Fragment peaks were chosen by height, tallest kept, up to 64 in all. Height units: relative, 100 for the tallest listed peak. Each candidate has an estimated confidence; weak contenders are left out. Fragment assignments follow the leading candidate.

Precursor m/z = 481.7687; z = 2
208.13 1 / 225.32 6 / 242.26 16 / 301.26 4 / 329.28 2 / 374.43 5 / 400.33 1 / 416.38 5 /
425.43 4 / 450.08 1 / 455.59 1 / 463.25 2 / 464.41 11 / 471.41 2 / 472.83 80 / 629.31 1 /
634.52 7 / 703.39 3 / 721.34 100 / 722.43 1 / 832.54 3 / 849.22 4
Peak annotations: 225.32 is b2-NH3; 242.26 is b2; 329.28 is b3; 400.33 is y4; 416.38 is y8-H2O^2+; 425.43 is y8^2+; 464.41 is a4; 471.41 is y5; 472.83 is precursor-H2O^2+; 703.39 is y7-H2O; 721.34 is y7; 722.43 is y7 M+1; 832.54 is y8-NH3
Peptide: IQSYAVGPK
Match probability: 99%
PTMs: none
Chemical formula: C44H71N11O13
Share of listed intensity explained: 90%
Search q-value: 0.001
Protein: Glyoxal oxidase (M408DRAFT_28617, A0A0C3ATH2)
Position in protein: 597-605
Protein's organism: Serendipita vermifera
Observed mass: 961.523 Da

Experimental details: Organism: Serendipita vermifera MAFF 305830. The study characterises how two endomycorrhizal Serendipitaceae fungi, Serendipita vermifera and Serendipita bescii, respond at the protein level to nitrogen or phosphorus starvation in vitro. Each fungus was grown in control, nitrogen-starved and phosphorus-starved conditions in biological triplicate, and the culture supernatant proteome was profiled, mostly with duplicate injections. Conditions of this sample: method: 2D LC-MS/MS, LTQ Orbitrap. Protein cleavage by trypsin. Fragments were measured at unit resolution, so match them within 0.5 m/z.